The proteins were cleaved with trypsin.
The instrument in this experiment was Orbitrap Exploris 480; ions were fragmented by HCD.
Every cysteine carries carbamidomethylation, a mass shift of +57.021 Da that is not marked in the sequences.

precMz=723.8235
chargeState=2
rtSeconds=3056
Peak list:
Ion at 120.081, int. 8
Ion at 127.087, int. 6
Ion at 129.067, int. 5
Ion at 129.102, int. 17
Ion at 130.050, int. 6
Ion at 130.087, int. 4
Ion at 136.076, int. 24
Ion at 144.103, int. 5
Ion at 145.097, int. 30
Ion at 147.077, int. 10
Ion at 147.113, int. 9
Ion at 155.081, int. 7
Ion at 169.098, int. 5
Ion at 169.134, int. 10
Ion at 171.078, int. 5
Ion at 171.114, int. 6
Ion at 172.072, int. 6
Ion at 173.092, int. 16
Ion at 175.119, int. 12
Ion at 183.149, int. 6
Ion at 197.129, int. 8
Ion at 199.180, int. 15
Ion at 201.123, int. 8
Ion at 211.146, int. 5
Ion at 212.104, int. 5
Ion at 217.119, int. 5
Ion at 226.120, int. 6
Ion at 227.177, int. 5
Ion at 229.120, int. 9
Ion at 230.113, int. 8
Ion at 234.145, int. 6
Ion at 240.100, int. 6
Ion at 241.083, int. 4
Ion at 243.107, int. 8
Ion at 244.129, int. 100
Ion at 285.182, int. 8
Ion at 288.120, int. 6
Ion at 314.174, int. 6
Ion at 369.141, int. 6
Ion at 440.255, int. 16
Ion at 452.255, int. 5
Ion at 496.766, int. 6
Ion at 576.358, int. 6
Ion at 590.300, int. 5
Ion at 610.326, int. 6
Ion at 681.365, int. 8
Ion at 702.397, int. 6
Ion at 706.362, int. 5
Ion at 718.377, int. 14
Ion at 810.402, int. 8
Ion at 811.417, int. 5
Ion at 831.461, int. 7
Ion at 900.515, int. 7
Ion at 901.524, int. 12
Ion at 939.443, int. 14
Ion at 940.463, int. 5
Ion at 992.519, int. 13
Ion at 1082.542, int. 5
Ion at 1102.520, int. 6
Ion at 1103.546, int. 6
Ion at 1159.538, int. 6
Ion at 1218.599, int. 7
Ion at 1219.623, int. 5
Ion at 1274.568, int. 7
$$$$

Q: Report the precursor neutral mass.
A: Applying (m/z − 1.00728) × 2 yields 1445.632 Da.

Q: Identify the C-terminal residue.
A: K, lysine.

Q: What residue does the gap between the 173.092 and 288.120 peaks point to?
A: That is a gap of 115.028, so it matches aspartate (D) (residue mass 115.027).

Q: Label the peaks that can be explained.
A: 147.113 = y1 +K; 234.145 = y2 +S; 452.255 = y4 +AF; 610.326 = y6 +SA; 681.365 = y7 +A; 810.402 = y8 +E; 939.443 = y9 +E; 1102.520 = y10 +Y; 1159.538 = y11 +G; 1274.568 = y12 +D; 173.092 = b2 +TA; 288.120 = b3 +D; 129.102 = y1-H2O; 130.087 = y1-NH3; 217.119 = y2-NH3; 155.081 = b2-H2O; 145.097 = a2; 212.104 = ASA-H2O internal; 230.113 = ASA internal; 120.081 = immonium F; 136.076 = immonium Y

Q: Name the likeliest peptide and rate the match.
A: TADGYEEASAAFSK [almost certain, 99%]